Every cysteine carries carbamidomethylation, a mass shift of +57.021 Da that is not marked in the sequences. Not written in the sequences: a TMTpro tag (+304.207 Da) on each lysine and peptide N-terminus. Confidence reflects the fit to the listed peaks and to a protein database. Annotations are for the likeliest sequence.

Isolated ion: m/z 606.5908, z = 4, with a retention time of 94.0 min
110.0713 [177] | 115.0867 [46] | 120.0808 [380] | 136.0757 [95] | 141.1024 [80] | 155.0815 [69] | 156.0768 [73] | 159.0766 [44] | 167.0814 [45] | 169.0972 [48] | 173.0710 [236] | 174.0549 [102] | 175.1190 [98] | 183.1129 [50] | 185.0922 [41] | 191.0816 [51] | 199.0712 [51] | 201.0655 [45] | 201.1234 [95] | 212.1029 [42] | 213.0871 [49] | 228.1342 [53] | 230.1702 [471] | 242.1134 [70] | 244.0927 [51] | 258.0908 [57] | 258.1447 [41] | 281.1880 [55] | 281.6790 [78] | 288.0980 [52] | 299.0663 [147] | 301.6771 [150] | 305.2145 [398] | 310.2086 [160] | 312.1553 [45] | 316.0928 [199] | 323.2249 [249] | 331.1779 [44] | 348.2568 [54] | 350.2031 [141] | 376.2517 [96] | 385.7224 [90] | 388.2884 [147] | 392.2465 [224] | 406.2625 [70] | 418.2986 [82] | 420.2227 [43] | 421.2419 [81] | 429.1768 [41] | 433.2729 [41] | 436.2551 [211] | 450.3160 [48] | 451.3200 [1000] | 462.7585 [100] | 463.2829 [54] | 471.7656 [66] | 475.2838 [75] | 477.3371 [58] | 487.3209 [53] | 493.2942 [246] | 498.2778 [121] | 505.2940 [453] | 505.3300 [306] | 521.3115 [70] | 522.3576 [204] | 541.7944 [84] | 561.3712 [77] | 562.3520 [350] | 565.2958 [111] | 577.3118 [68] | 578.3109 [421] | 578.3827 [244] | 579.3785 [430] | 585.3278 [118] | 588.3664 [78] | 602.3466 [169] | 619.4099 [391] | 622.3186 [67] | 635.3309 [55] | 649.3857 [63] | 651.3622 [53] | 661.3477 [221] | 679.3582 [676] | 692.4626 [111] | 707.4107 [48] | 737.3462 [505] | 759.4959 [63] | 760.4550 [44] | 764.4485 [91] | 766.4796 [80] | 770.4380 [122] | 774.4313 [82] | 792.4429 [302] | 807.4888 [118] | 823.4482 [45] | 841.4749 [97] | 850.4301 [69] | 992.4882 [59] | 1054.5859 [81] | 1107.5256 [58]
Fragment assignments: 120.0808 is imm(F), 258.1447 is int TGV, 305.2145 is whole tag, 310.2086 is y3^2+, 348.2568 is a1, 376.2517 is b1, 433.2729 is y5^2+, 451.3200 is y1, 505.2940 is b2, 505.3300 is y2-NH3, 522.3576 is y2, 602.3466 is b3, 619.4099 is y3, 766.4796 is y4, 770.4380 is b5, 841.4749 is b6
Peptide candidates:
  AEPPAATASAASATGVFPAK: 99%
Modifications: only the fixed ones | Calculated monoisotopic mass: 2422.3353 Da | Error: -0.5 ppm | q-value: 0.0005 | Species: Homo sapiens

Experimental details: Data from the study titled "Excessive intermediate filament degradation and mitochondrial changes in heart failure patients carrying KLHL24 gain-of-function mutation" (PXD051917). This one is from Homo sapiens. Digestion was done with trypsin. Instrument used: Orbitrap Exploris 480. Fragmentation used: HCD.